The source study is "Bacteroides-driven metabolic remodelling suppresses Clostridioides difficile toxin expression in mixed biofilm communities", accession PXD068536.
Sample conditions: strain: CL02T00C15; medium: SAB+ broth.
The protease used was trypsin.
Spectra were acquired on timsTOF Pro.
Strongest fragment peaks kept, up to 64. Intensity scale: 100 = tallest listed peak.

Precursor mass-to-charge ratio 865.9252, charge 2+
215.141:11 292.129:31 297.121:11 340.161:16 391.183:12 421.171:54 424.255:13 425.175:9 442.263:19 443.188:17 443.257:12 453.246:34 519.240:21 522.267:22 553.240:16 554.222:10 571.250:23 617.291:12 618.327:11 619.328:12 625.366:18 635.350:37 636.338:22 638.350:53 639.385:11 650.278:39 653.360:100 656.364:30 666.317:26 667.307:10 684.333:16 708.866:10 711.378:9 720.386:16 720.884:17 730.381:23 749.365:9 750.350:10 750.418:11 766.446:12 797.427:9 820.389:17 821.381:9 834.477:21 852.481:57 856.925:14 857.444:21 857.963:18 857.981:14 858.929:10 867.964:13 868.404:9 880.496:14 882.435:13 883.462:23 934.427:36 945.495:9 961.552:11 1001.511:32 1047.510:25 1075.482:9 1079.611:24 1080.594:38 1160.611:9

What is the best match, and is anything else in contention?
ENAQQLLNAVMQDEK
P(correct): 99%

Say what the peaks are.
* 297.121 = b3-H2O
* 391.183 = y3
* 425.175 = b4-H2O
* 443.188 = b4
* 519.240 = y4
* 553.240 = b5-H2O
* 554.222 = b5-NH3
* 571.250 = b5
* 650.278 = y5
* 666.317 = b6-H2O
* 667.307 = b6-NH3
* 684.333 = b6
* 708.866 = y12^2+
* 797.427 = b7
* 820.389 = y7
* 856.925 = parent-H2O^2+
* 934.427 = y8
* 1047.510 = y9
* 1160.611 = y10

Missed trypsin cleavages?
None were missed.

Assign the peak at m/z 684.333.
mz=684.333; ion=b6; description=the first 6 residues (ENAQQL), charge 1+